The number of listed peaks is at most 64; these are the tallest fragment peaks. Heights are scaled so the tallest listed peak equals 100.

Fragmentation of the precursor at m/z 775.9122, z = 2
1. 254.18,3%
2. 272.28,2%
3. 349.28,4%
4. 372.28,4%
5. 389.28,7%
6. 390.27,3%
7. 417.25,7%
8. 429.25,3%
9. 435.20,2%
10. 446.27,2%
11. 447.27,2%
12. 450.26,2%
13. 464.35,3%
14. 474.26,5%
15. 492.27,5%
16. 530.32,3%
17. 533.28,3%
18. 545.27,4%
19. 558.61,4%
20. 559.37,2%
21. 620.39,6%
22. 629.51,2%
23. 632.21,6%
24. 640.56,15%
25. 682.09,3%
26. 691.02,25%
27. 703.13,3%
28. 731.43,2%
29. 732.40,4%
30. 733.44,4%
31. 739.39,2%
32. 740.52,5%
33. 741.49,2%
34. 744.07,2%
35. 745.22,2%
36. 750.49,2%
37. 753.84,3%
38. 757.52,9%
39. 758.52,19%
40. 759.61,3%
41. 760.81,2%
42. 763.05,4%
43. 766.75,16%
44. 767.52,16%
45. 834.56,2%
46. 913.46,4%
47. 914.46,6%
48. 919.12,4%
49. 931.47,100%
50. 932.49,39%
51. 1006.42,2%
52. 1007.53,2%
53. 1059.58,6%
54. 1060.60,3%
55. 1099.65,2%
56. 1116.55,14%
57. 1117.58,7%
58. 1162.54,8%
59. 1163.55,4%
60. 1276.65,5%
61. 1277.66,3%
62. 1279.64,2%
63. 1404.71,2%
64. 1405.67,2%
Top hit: GITYGKPTTSGVNQK
Estimated confidence: secure
Modifications: none
Chemical formula: C67H111N19O23
Precursor mass error: -0.1 ppm
Explained intensity: 73%
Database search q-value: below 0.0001
Observed mass: 1549.810 Da
Order not fixed by the main ion series: G1-I2, G11-V12
Assignments: y3 = 389.28, y5 = 545.27, y6 = 632.21, y8 = 834.56, y9 = 931.47, y10 = 1059.58, y10 2+ = 530.32, y11 = 1116.55, y12 = 1279.64, y12 2+ = 640.56, y13 2+ = 691.02, b3 = 272.28, b4 = 435.20, b5 = 492.27, b6 = 620.39, b10 = 1006.42, b12 = 1162.54, b13 = 1276.65, b14 = 1404.71, y3-NH3 = 372.28, y9-H2O = 913.46, y9-NH3 = 914.46, y11-NH3 = 1099.65, b3-H2O = 254.18, b4-H2O = 417.25, b5-H2O = 474.26, a5 = 464.35, precursor-H2O 2+ = 766.75, y9 isotope = 932.49, y10 isotope = 1060.60, y11 isotope = 1117.58, b12 isotope = 1163.55, b13 isotope = 1277.66, b14 isotope = 1405.67

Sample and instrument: Organism of origin: Magallana gigas. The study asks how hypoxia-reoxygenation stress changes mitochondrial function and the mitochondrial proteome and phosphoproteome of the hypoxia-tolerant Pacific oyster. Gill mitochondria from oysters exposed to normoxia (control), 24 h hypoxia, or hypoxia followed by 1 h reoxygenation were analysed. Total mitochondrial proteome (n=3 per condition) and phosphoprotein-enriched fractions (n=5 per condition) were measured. Experimental condition: material: gill mitochondria; extract: phosphoprotein-enriched mitochondrial proteins. Enzyme used for proteolysis: trypsin. Fragment m/z values are accurate only to about 0.5.